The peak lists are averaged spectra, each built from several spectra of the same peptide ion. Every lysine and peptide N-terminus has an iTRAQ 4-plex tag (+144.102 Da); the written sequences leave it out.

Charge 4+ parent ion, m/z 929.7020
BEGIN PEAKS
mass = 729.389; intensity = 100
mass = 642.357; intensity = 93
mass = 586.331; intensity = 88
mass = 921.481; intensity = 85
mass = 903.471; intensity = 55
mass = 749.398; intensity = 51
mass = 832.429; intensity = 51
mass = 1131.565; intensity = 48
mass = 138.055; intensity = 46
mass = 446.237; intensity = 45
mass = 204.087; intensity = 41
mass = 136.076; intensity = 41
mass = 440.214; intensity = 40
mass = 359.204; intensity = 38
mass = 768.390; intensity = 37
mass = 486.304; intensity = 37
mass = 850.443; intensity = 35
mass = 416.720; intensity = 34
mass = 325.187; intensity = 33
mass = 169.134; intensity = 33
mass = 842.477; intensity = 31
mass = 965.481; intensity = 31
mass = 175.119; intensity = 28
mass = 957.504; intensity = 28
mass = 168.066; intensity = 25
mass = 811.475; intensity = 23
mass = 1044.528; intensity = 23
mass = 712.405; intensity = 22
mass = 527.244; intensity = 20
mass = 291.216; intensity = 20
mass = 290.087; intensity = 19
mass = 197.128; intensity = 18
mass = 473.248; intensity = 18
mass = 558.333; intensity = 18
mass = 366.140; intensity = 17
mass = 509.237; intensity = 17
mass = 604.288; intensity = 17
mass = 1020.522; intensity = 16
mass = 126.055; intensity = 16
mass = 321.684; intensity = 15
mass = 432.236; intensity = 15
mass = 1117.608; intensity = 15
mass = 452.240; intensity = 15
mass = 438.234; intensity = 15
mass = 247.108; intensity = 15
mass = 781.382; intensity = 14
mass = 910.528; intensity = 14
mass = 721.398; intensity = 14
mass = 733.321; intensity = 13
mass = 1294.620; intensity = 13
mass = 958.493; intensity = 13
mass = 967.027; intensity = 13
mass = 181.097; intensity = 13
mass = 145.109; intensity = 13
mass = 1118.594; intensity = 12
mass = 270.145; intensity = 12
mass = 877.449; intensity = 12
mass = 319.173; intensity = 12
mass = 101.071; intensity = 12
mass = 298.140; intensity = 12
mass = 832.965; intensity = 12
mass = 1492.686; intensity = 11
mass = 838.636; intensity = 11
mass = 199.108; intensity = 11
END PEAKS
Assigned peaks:
101.071 immonium Q
136.076 immonium Y
145.109 whole tag
169.134 internal-PV-CO
175.119 y1
181.097 internal-PT-H2O
197.128 internal-PV
199.108 internal-PT
270.145 internal-TAP
319.173 b2
321.684 y6^2
325.187 internal-PVQ
359.204 y3
440.214 internal-PVQD
446.237 y4
473.248 b4
527.244 internal-PVQDS
558.333 a5
586.331 b5
642.357 y6
721.398 a6
729.389 y7
749.398 b6
781.382 y15-H3PO4^2
832.429 b7-H2O
842.477 y8
850.443 b7
903.471 b8-H2O
921.481 b8
957.504 y9
958.493 y9 isotope
965.481 y19-H3PO4^2
1044.528 y10
1117.608 b10
1118.594 b10 isotope
1131.565 y11
1294.620 y12
Candidate: SSPGLYTAPVQDSLQPTAVS(+79.97)PTYSSDISPVSPSR
Confidence in the match: 0.85
Next best: SSPGLYTAPVQDSLQPTAVSPT(+79.97)YSSDISPVSPSR (0.05); SSPGLYTAPVQDS(+79.97)LQPTAVSPTYSSDISPVSPSR (0.05)
The peaks do not settle the modification site.
Modified residues: phosphorylation on S20; Theoretical neutral mass: 3714.7788 Da; Backbone bonds with an ion: 17 of 33

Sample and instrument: The sample derives from Mus musculus. Peptide fragmentation: HCD.